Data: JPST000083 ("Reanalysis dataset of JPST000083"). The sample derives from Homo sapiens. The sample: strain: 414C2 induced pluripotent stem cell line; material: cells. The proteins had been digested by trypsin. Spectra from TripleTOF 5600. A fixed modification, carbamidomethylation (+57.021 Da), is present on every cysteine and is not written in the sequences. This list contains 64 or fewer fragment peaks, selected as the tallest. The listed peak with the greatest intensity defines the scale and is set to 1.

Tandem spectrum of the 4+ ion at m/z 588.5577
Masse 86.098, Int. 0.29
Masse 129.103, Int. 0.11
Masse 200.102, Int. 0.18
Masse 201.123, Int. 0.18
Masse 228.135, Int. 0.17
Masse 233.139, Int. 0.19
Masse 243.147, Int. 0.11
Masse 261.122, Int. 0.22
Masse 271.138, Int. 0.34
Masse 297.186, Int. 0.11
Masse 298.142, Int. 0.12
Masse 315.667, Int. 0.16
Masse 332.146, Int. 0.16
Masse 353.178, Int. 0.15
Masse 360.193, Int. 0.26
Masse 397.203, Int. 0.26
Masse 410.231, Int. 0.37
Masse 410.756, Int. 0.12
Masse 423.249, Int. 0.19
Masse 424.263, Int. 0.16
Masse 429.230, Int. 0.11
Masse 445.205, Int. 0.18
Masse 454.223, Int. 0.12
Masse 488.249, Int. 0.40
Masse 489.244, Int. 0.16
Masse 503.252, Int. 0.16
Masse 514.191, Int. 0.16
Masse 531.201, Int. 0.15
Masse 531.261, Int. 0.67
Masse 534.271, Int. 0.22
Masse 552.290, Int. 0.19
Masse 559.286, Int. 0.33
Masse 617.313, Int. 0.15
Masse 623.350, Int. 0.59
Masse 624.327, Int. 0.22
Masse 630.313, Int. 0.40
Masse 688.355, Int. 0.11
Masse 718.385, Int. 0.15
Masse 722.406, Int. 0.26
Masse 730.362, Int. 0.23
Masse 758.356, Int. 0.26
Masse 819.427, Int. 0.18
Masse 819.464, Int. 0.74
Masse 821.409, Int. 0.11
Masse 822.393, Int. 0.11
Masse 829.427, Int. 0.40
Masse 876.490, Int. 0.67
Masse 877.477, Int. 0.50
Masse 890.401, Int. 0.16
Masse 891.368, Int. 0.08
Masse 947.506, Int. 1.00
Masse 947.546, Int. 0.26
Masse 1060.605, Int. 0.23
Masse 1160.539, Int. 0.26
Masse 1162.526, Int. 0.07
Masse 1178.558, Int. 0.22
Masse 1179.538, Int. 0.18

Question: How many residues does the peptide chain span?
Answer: 23 amino acid residues.

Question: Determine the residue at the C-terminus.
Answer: Residue: lysine (K).

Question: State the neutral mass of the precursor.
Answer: Taking the proton mass 1.00728 off the m/z and then multiplying by 4 gives 2350.202 Da.

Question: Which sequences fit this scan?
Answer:
1) AGAAPYVQAFDSLLAGPVAEYLK 99%

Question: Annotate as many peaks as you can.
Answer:
y5 623.35
y6 722.41
y7 819.46
y7(2+) 410.23
y8 876.49
y9 947.51
y10 1060.61
b3 200.10
b4 271.14
b6 531.26
b7 630.31
b9 829.43
b12 1178.56
y1-H2O 129.10
b12-H2O 1160.54
a4 243.15
SL internal 201.12
VQ internal 228.14
PY internal 261.12
PYV internal 360.19
PYVQ internal 488.25
PYVQA internal 559.29
immonium L/I 86.10

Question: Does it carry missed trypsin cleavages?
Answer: None were missed.

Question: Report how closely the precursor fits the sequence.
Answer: A theoretical m/z of 588.5625 puts the error at -8.2 ppm.

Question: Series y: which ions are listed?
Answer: y5, y6, y7, y8, y9 and y10.